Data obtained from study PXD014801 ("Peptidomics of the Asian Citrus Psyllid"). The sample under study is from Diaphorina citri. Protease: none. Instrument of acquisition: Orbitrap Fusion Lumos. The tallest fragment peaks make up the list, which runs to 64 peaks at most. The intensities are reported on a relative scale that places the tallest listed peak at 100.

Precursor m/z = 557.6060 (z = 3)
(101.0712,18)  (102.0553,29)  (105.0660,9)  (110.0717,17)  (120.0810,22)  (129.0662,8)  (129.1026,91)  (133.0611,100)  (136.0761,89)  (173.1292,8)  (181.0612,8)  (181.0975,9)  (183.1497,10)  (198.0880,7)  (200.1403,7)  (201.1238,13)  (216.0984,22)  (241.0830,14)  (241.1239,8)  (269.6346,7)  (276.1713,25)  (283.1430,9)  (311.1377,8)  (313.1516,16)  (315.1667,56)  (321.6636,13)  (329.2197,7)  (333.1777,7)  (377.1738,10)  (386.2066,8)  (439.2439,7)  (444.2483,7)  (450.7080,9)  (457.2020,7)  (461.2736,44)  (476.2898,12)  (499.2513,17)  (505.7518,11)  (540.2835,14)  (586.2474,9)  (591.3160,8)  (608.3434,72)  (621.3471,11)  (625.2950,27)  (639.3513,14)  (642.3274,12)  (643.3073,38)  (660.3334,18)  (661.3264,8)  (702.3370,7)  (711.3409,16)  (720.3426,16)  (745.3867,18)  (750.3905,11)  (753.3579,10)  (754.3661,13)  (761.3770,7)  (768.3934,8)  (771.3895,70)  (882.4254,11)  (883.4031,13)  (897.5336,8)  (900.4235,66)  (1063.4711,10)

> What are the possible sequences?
{"KADPSGSQEYFKTVN": "high, 99%"}

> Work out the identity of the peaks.
y1 +N = 133.0611; y3 +TV = 333.1777; y4 +K = 461.2736; y5 +F = 608.3434; y6++ +Y = 386.2066; b2 +KA = 200.1403; b3 +D = 315.1667; b5 +PS = 499.2513; b7 +GS = 643.3073; b9++ +QE = 450.7080; b10 +Y = 1063.4711; b13++ +FKT = 720.3426; y4-NH3 = 444.2483; y5-NH3 = 591.3160; y8-H2O++ = 505.7518; b5-H2O++ = 241.1239; b6-H2O++ = 269.6346; b7-H2O = 625.2950; b7-H2O++ = 313.1516; b8-H2O = 753.3579; b13-H2O++ = 711.3409; internal TV-CO = 173.1292; internal SQ-H2O = 198.0880; internal TV = 201.1238; internal SQ = 216.0984; internal FK = 276.1713; internal YF-CO = 283.1430; internal YF = 311.1377; internal KTV = 329.2197; internal PSGSQ = 457.2020; internal FKTV = 476.2898; internal YFKT = 540.2835; internal PSGSQE = 586.2474; Imm-Q = 101.0712; Imm-E = 102.0553; Imm-F = 120.0810; Imm-Y = 136.0761

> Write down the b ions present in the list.
b2, b3, b5, b7, b9, b10 and b13.

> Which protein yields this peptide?
thioredoxin-dependent peroxiredoxin (LOC103507521, A0A1S4E9G9), residues 181 to 195.

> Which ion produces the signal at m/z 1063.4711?
m/z 1063.4711: b10, the first 10 residues (KADPSGSQEY), charge 1+.

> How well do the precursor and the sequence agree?
m/z (calc) = 557.6055; error = +0.8 ppm.